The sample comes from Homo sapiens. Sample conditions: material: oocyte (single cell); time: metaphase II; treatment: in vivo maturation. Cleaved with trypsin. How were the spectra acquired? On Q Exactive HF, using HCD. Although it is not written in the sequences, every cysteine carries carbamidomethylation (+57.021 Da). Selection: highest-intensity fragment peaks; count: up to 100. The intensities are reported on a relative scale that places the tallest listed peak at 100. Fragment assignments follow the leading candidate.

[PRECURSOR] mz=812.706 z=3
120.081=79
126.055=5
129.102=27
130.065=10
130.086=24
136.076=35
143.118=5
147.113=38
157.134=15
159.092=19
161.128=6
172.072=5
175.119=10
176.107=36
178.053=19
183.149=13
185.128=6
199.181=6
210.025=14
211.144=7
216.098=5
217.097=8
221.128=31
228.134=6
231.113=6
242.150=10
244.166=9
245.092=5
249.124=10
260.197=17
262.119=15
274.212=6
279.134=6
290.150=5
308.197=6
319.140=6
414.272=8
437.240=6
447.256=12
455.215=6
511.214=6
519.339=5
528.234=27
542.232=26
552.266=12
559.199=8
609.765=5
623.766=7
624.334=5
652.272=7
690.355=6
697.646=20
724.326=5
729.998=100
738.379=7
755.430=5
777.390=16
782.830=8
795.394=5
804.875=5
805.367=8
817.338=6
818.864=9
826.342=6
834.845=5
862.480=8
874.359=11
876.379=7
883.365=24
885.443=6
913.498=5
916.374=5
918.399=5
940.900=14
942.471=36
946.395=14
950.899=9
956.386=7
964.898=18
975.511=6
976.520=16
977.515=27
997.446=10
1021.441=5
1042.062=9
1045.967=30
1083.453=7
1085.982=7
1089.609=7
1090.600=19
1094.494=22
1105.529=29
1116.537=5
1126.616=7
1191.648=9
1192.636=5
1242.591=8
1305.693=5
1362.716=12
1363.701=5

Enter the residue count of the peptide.
20 residues long.

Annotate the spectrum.
mz,ion
147.113,y(1) +K
260.197,y(2) +L
624.334,y(5) +SNY
738.379,y(6) +N
885.443,y(7) +F
942.471,y(8) +G
1105.529,y(9) +Y
1242.591,y(10) +H
818.864,y(13)^2 +SCF
876.379,y(14)^2 +D
940.900,y(15)^2 +E
997.446,y(16)^2 +L
1045.967,y(17)^2 +P
697.646,y(17)^3
1094.494,y(18)^2 +P
729.998,y(18)^3
249.124,b(2) +FT
129.102,y(1)-H2O
130.086,y(1)-NH3
1085.982,y(18)-NH3^2
231.113,b(2)-H2O
221.128,a(2)
308.197,PPL internal
319.140,GFN internal
437.240,PPLE internal
455.215,PLED internal
552.266,PPLED internal
120.081,imm(F)
136.076,imm(Y)

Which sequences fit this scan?
FTPPLEDSCFHYGFNSNYLK - 99%